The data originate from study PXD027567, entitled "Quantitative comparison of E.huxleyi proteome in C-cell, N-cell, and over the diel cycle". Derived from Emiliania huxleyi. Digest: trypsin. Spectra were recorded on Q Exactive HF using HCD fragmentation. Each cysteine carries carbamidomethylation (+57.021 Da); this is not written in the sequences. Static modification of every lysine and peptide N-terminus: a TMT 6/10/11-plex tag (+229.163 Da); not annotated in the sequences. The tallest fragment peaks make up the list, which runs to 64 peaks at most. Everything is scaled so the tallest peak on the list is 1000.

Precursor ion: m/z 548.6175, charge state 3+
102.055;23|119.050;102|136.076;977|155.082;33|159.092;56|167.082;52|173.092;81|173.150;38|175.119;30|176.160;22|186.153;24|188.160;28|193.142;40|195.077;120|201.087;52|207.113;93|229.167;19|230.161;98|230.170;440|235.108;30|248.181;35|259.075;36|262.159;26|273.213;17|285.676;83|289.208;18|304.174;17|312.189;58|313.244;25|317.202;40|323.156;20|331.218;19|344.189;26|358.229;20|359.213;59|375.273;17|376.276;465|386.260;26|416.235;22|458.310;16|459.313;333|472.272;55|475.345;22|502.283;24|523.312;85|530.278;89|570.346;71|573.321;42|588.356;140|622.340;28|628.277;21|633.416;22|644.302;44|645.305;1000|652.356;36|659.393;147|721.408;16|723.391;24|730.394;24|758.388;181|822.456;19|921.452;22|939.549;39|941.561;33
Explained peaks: b4 = 645.305 | Y immonium = 136.076 | y1 = 376.276 | intact tag = 230.170 | y2-CH4SO = 459.313 | b5 = 758.388 | y4-CH4SO = 659.393 | y3-CH4SO = 588.356 | y2-CH4SO++ = 230.161 | internal-YA-CO = 207.113 | b3 = 530.278 | y2 = 523.312 | internal-AE-CO = 173.092 | b1 = 359.213 | internal-AE = 201.087 | y3 = 652.356 | internal-YA = 235.108 | y2++ = 262.159 | y4 = 723.391 | a5 = 730.394 | a3 = 502.283 | E immonium = 102.055 | b6 = 921.452 | b2 = 416.235 | b4-NH3 = 628.277 | y5-CH4SO = 822.456 | a1 = 331.218
Likeliest peptide: EGNDLYAEM[+15.9949]K - 0.99
Modifications: oxidation on M9
Monoisotopic mass: 1642.8278 Da
Mass error: +1.7 ppm
Explained intensity: 77%
Bond coverage: 9 of 9
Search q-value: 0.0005
Stretches of unproven order: none